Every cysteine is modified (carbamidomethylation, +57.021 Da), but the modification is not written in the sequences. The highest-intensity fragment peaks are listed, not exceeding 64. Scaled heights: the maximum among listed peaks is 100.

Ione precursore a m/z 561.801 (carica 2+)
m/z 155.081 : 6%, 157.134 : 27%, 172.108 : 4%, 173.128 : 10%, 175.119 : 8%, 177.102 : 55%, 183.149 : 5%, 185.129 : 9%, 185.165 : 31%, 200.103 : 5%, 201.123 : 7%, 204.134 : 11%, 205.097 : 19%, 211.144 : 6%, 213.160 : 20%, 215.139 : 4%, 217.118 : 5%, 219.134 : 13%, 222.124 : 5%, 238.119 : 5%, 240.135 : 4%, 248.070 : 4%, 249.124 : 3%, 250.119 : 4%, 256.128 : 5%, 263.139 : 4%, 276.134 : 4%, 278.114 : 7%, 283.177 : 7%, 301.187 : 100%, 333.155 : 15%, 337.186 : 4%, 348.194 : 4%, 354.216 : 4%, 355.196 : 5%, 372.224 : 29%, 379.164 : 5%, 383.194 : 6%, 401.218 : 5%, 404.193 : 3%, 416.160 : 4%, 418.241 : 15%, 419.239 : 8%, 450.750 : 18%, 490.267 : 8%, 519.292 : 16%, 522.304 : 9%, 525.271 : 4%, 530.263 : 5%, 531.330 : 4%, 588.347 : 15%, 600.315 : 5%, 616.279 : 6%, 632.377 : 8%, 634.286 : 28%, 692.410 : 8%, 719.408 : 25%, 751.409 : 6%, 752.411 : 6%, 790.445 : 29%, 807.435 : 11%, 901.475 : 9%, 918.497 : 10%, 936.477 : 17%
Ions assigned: y2 at 204.134; y3 at 301.187; y4 at 372.224; y5 at 519.292; y6 at 632.377; y7 at 719.408; y8 at 790.445; y9 at 918.497; b2 at 205.097; b3 at 333.155; b4 at 404.193; y3-H2O at 283.177; y4-H2O at 354.216; y4-NH3 at 355.196; y9-NH3 at 901.475; y9-H2O 2+ at 450.750; a2 at 177.102; int(PG) at 155.081; int(QA-CO) at 172.108; int(SL-CO) at 173.128; int(QA) at 200.103; int(SL) at 201.123; int(FQ) at 276.134; int(SLF) at 348.194
Top hit: GFQASLFAPGK - 99%
PTMs: none; Elemental formula: C53H79N13O14; Monoisotopic mass: 1121.5869 Da; Protein: Porin (aq_1862, O67714); Position in protein: 84-94; Precursor neutral mass: 1121.587 Da; Peptide ends: one end was not made by the enzyme

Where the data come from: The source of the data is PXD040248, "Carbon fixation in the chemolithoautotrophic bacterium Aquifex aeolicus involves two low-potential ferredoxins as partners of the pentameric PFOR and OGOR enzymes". This sample is of Aquifex aeolicus origin. Sample conditions: strain: VF5; material: cells; medium: SME mineral medium with thiosulfate under H2/CO2; time: late exponential phase; extract: total protein extract (5% SDS), S-Trap digestion. Digestion protease: trypsin. Precursors were fragmented using HCD; instrument: Q Exactive.